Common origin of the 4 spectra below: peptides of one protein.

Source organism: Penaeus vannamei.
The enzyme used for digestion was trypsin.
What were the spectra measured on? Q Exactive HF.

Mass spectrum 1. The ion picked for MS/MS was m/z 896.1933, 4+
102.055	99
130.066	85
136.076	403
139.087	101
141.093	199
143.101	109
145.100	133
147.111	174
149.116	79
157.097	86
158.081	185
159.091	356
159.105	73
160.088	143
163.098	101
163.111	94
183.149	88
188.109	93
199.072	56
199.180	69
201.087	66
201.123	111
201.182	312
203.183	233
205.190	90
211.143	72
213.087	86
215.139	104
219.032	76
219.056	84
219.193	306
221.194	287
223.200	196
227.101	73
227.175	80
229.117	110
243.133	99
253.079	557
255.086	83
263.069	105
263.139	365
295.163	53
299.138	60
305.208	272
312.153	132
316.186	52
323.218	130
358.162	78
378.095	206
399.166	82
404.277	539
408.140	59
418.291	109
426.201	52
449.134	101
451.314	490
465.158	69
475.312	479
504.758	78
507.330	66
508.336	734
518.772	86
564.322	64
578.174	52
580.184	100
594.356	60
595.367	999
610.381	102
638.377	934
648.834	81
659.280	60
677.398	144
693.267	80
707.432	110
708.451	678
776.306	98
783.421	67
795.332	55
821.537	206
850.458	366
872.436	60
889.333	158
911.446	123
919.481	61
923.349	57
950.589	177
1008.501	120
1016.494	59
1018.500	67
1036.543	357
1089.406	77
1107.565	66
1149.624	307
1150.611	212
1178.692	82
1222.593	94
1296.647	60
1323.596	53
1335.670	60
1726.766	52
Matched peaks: 451.314 y1 +K[iTRAQ8plex], 508.336 y2 +G, 595.367 y3 +S, 708.451 y4 +L, 821.537 y5 +I, 950.589 y6 +E, 1178.692 y8 +DL, 404.277 b1 +[iTRAQ8plex]-V, 475.312 b2 +A, 638.377 b3 +Y, 850.458 b5 +PD, 1036.543 b6 +W, 1149.624 b7 +I, 1296.647 b8 +M[Oxidation], 1726.766 b12, 919.481 y14-H2O(2+), 610.381 a3, 199.180 internal-IL-CO, 201.087 internal-AE, 201.123 internal-LS, 213.087 internal-PD, 215.139 internal-LT, 227.175 internal-IL, 229.117 internal-DL, 243.133 internal-EL, 263.069 internal-M[Oxidation]D, 378.095 internal-M[Oxidation]DD, 399.166 internal-PDW, 408.140 internal-YED, 465.158 internal-GYED, 659.280 internal-PDWIM[Oxidation], 102.055 E immonium, 136.076 Y immonium, 159.091 W immonium, 305.208 tag ion
Peptide: [iTRAQ8plex]-VAYPDWIM[Oxidation]DDAELTNGYEDLEILSGK[iTRAQ8plex]
Match probability: 99%

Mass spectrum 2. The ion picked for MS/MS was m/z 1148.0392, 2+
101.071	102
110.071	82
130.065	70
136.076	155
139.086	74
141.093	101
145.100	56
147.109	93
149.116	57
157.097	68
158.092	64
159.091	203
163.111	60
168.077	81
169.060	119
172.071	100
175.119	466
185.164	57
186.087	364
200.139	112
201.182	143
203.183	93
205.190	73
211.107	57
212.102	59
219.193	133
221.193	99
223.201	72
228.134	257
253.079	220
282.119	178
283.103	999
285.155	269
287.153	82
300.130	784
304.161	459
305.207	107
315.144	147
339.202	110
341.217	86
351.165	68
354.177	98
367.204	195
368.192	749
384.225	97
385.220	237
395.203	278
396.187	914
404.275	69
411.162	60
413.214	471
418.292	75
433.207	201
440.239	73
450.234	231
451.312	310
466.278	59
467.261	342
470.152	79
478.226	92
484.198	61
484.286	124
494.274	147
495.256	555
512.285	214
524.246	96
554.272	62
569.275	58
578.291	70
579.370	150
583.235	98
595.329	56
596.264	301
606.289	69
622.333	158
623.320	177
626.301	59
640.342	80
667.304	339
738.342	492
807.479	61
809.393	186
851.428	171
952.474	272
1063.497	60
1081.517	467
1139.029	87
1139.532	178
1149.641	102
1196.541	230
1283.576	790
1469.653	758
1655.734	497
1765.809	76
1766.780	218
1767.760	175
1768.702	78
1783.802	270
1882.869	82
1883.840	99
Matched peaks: 175.119 y1 +R, 304.161 y2 +E, 433.207 y3 +E, 596.264 y4 +Y, 667.304 y5 +A, 738.342 y6 +A, 851.428 y7 +I, 952.474 y8 +T, 1081.517 y9 +E, 1196.541 y10 +D, 1283.576 y11 +S, 1469.653 y12 +W, 1655.734 y13 +W, 1783.802 y14 +Q, 1882.869 y15 +V, 186.087 b2 +QG, 300.130 b3 +N, 413.214 b4 +L, 512.285 b5 +V, 640.342 b6 +Q, 1063.497 y9-H2O, 1766.780 y14-NH3, 168.077 b2-H2O, 169.060 b2-NH3, 282.119 b3-H2O, 283.103 b3-NH3, 395.203 b4-H2O, 396.187 b4-NH3, 494.274 b5-H2O, 495.256 b5-NH3, 622.333 b6-H2O, 623.320 b6-NH3, 809.393 b7-NH3, 101.071 a1, 158.092 a2, 385.220 a4, 484.286 a5, 1139.029 p-H2O(2+), 1139.532 p-NH3(2+), 172.071 internal-GN, 200.139 internal-NL-CO, 228.134 internal-NL, 285.155 internal-GNL, 287.153 internal-QW-CO, 315.144 internal-QW, 341.217 internal-LVQ, 384.225 internal-GNLV, 136.076 Y immonium, 159.091 W immonium
Peptide: QGNLVQWWSDETIAAYEER
Match probability: 99%

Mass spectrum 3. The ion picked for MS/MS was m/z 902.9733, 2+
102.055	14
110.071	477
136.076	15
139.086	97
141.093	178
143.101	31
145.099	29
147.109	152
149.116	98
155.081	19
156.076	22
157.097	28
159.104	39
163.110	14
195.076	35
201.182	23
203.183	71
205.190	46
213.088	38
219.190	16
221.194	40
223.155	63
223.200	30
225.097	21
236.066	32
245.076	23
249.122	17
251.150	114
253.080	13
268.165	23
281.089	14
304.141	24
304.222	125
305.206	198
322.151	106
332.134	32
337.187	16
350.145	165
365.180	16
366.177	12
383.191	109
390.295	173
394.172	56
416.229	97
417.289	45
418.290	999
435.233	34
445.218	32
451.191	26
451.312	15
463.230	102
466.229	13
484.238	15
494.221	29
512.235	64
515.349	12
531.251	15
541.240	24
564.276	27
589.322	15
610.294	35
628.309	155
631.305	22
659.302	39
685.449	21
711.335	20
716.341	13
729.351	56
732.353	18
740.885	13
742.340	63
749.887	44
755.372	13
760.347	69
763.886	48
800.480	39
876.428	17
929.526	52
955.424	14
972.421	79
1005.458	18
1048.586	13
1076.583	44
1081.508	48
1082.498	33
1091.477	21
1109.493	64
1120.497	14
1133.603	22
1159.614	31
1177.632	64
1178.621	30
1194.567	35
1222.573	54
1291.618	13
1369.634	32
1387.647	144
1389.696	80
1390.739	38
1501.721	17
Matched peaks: 416.229 y3 +HLF, 531.251 y4 +D, 628.309 y5 +P, 729.351 y6 +T, 365.180 y6(2+), 876.428 y7 +F, 1005.458 y8 +E, 1120.497 y9 +D, 1387.647 y12 +PGL, 418.290 b1 +[iTRAQ8plex]-L, 515.349 b2 +P, 685.449 b4 +GL, 800.480 b5 +D, 929.526 b6 +E, 1076.583 b7 +F, 1177.632 b8 +T, 1389.696 b10 +PD, 763.886 b11(2+) +H, 610.294 y5-H2O, 711.335 y6-H2O, 494.221 y8-H2O(2+), 1369.634 y12-H2O, 1159.614 b8-H2O, 390.295 a1, 1048.586 a7, 155.081 internal-PG, 223.155 internal-HL-CO, 245.076 internal-DE, 249.122 internal-FT, 251.150 internal-HL, 268.165 internal-PGL, 350.145 internal-PDH, 366.177 internal-DHL, 383.191 internal-PGLD, 451.191 internal-TPDH, 463.230 internal-PDHL, 512.235 internal-PGLDE, 659.302 internal-PGLDEF, 102.055 E immonium, 110.071 H immonium
Peptide: [iTRAQ8plex]-LPGLDEFTPDHLF
Match probability: 99%

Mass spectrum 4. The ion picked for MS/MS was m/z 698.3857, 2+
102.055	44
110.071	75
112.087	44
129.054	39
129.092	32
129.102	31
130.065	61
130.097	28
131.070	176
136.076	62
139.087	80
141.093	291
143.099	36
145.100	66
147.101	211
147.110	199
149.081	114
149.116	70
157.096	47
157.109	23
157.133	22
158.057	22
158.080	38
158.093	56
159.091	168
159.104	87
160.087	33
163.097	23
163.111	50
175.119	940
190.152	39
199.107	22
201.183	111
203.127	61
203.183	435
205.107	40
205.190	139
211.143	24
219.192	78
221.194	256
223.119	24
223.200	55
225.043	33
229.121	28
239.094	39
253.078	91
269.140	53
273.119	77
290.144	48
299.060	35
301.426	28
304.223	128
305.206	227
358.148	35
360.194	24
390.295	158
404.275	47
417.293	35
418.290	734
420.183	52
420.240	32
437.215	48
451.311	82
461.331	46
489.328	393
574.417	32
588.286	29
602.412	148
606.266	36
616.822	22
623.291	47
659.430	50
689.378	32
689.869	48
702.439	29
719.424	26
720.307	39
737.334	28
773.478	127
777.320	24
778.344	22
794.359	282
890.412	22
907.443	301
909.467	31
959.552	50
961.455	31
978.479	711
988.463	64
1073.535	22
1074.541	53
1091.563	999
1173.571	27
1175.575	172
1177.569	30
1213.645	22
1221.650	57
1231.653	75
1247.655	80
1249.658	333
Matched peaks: 175.119 y1 +R, 290.144 y2 +D, 437.215 y3 +F, 623.291 y4 +W, 737.334 y5 +N, 794.359 y6 +G, 907.443 y7 +I, 978.479 y8 +A, 418.290 b1 +[iTRAQ8plex]-L, 489.328 b2 +A, 602.412 b3 +I, 659.430 b4 +G, 773.478 b5 +N, 959.552 b6 +W, 1221.650 b8 +FD, 157.109 y1-H2O, 158.093 y1-NH3, 273.119 y2-NH3, 420.183 y3-NH3, 606.266 y4-NH3, 720.307 y5-NH3, 777.320 y6-NH3, 890.412 y7-NH3, 961.455 y8-NH3, 390.295 a1, 461.331 a2, 574.417 a3, 689.378 p-H2O(2+), 689.869 p-NH3(2+), 358.148 internal-GNW, 112.087 R-NH3 immonium, 159.091 W immonium
Peptide: [iTRAQ8plex]-LAIGNWFDR
Match probability: 99%

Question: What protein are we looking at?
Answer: Putative neprilysin-11-like (C7M84_011761, A0A3R7SPS7).

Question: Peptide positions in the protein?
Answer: VAYPDWIMDDAELTNGYEDLEILSGK (301-326), LAIGNWFDR (332-340), QGNLVQWWSDETIAAYEER (379-397), LPGLDEFTPDHLF (458-470).

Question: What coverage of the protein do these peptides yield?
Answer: Residue count: 67 covered of 488 total (14%).